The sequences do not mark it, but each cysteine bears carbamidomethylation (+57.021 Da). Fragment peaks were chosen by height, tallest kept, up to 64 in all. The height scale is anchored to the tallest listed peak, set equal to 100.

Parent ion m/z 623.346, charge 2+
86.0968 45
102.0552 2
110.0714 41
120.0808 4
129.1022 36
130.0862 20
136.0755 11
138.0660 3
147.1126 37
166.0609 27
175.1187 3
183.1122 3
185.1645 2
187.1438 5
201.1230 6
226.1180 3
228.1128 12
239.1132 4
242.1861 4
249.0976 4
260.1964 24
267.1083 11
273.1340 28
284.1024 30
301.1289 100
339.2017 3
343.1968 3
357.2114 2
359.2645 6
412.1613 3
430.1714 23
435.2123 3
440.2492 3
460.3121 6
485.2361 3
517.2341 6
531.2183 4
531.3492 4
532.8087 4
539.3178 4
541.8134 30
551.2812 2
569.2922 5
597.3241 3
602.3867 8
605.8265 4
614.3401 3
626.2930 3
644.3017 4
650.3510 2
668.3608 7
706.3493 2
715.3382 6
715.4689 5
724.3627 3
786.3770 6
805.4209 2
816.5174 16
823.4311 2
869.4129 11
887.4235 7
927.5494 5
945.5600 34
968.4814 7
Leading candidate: YHETLAATVIK (confidence 0.99)
Mods: none; Intensity explained: 80%; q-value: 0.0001; Taxon: Roseburia intestinalis; Neutral mass: 1244.677 Da
Fragment ions:
- y1, 147.1126
- y2, 260.1964
- y3, 359.2645
- y4, 460.3121
- y5, 531.3492
- y6, 602.3867
- y7, 715.4689
- y8, 816.5174
- y9, 945.5600
- y10++, 541.8134
- b2, 301.1289
- b3, 430.1714
- b4, 531.2183
- b5, 644.3017
- b6, 715.3382
- b7, 786.3770
- b8, 887.4235
- y1-H2O, 129.1022
- y1-NH3, 130.0862
- y2-H2O, 242.1861
- y9-H2O, 927.5494
- y10-H2O++, 532.8087
- b3-H2O, 412.1613
- b5-H2O, 626.2930
- b8-H2O, 869.4129
- b8-H2O++, 435.2123
- b9-H2O, 968.4814
- a2, 273.1340
- precursor-H2O++, 614.3401
- TV-H2O internal, 183.1122
- TV internal, 201.1230
- HE-CO internal, 239.1132
- HE-H2O internal, 249.0976
- HE internal, 267.1083
- AATV internal, 343.1968
- TLAA internal, 357.2114
- imm L/I, 86.0968
- imm E, 102.0552
- imm H, 110.0714
- imm Y, 136.0755

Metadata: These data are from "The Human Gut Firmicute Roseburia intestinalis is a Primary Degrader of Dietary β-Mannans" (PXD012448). Sample organism: Roseburia intestinalis L1-82. The study asks how the gut Firmicute Roseburia intestinalis degrades dietary β-mannans. Cultures grown on YCFA with glucose or acetylated galactoglucomannan (AcGGM) as sole carbon source were compared by label-free proteomics of gel-fractionated proteins. For digestion, trypsin was used. Peptides were fragmented with HCD and the spectra were recorded on Q Exactive.